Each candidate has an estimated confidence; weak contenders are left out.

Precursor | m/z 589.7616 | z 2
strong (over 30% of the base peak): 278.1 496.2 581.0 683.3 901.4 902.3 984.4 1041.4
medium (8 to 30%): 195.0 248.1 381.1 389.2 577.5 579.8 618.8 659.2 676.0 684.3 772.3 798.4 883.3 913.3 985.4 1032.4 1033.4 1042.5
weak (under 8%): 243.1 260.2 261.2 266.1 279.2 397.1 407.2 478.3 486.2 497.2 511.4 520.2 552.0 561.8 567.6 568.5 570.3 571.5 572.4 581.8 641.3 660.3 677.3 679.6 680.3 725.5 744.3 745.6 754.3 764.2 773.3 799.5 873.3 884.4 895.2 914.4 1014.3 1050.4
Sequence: HGADDYLEMK, 99%
Mods: none | Formula: C50H75N13O18S | Mass error: +1.1 ppm | Matched intensity: 85% | Backbone bonds with an ion: 9 of 9 | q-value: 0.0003 | Neutral mass: 1177.509 Da
Fragment matches: y2 278.1 | y3 407.2 | y4 520.2 | y5 683.3 | y6 798.4 | y7 913.3 | y8 984.4 | y9 1041.4 | b2 195.0 | b3 266.1 | b4 381.1 | b5 496.2 | b6 659.2 | b7 772.3 | b8 901.4 | b9 1032.4 | y2-18 260.2 | y3-18 389.2 | b3-18 248.1 | b5-18 478.3 | b6-18 641.3 | b7-18 754.3 | b8-18 883.3 | b9-18 1014.3 | a8 873.3 | parent-18(2+) 581.0 | b5 iso1 497.2 | b6 iso1 660.3 | y5 iso1 684.3 | b7 iso1 773.3 | y6 iso1 799.5 | b8-18 iso1 884.4 | b8 iso1 902.3 | y7 iso1 914.4 | y8 iso1 985.4 | b9 iso1 1033.4 | y9 iso1 1042.5

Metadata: The peptides come from proteins digested with trypsin. Spectra were recorded on LTQ Orbitrap using CID fragmentation. The fragment scans are low resolution (about ±0.5 m/z).